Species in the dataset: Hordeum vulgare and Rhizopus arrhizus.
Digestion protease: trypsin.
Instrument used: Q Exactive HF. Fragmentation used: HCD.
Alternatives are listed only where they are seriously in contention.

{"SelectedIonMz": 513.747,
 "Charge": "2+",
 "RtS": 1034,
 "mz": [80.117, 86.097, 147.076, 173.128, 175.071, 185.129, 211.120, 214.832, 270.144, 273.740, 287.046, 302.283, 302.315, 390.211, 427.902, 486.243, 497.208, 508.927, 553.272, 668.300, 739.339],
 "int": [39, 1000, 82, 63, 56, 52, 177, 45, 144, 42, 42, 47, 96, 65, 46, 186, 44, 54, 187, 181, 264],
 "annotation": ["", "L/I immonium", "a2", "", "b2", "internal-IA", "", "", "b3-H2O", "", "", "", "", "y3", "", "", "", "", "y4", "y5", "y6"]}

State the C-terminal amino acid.
Arginine [R].

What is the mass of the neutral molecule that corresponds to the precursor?
Using (m/z − 1.00728) × 2, the mass is 1025.479 Da.

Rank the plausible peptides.
SSIADYSQR (prob. 0.99)